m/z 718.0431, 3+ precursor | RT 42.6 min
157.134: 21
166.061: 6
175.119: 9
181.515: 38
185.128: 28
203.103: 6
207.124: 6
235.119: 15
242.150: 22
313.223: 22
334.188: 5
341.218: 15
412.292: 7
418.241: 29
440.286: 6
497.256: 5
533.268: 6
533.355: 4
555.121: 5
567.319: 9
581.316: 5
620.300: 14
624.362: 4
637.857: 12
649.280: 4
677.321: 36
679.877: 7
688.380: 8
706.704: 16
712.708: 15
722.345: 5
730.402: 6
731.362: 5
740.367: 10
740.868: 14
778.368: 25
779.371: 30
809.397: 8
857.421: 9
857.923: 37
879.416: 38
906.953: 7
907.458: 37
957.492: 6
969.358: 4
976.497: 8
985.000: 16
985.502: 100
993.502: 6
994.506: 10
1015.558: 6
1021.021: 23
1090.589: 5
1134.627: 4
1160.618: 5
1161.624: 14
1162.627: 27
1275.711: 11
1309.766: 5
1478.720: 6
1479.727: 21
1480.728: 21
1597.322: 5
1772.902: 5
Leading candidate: LAGVVPHPGGGAFLTTGSDGSVR (prob. 99%)
Modified residues: none
Formula: C94H150N28O30
Calculated monoisotopic mass: 2151.1073 Da
Precursor error: +0.1 ppm
Peaks accounted for: 157.134: a2; 175.119: y1; 185.128: b2; 242.150: b3; 313.223: a4; 334.188: int. VPH; 341.218: b4; 412.292: a5; 418.241: y4; 440.286: b5; 533.268: y5; 620.300: y6; 677.321: y7; 778.368: y8; 879.416: y9; 1160.618: b13; 1478.720: y16

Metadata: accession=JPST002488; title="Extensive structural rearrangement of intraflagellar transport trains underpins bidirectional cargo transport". This sample is of Chlamydomonas reinhardtii origin. Experimental condition: strain: CC-4422 (dhc1b-3, mt+); genotype: dhc1b-3 temperature-sensitive dynein-2 heavy chain mutant; material: cilia; treatment: 34 °C for 10 hours, in situ DSSO cross-linking; medium: Tris-acetate-phosphate (TAP); extract: DSSO cross-linked peptides, size exclusion chromatography fraction; fraction: SEC C4. Proteins were cut into peptides with trypsin. Mass spectrometer used: Orbitrap Eclipse.